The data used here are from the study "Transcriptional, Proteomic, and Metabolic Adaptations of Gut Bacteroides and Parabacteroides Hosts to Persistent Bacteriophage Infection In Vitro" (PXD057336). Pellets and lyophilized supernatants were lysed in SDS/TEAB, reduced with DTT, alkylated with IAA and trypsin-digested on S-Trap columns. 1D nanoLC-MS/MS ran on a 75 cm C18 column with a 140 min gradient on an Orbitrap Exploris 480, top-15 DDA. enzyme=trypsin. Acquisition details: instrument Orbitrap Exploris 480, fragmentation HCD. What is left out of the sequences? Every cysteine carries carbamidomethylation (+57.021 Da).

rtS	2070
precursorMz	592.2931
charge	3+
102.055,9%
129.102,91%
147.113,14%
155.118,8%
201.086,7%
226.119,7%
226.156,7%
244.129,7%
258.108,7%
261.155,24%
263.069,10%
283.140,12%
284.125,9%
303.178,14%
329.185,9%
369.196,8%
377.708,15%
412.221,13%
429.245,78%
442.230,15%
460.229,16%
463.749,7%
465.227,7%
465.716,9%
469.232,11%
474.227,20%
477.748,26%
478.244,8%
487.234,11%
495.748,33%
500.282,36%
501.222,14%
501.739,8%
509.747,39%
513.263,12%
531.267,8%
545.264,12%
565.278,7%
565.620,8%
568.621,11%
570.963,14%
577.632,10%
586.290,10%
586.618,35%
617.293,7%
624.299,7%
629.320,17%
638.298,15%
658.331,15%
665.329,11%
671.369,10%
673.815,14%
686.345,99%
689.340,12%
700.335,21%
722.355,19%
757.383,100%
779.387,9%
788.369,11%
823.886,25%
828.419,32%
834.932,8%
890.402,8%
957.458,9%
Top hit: KAEKVDM(+15.99)EAAGEAPANK
P(correct): 99%
Mods: oxidation on M7 | Elemental formula: C73H123N21O28S | Calculated mass: 1773.8567 Da | Explained intensity: 67% | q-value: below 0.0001 | Precursor neutral mass: 1773.857 Da
Ions assigned: {"y(1)": 147.113, "y(2)": 261.155, "y(4)": 429.245, "y(5)": 500.282, "y(6)": 629.320, "y(7)": 686.345, "y(8)": 757.383, "y(9)": 828.419, "y(10)": 957.458, "y(15)^2": 788.369, "y(16)^2": 823.886, "b(3)": 329.185, "b(6)": 671.369, "b(8)^2": 474.227, "b(9)^2": 509.747, "b(10)^2": 545.264, "b(12)^2": 638.298, "b(13)^2": 673.815, "y(1)-H2O": 129.102, "y(2)-NH3": 244.129, "y(4)-NH3": 412.221, "b(8)-H2O^2": 465.227, "b(8)-NH3^2": 465.716, "precursor-CH4SO^3": 570.963, "precursor-H2O^3": 586.290, "precursor-NH3^3": 586.618, "int AE": 201.086, "int AGE": 258.108, "int DM(+15.99)": 263.069, "int PAN": 283.140, "imm(E)": 102.055}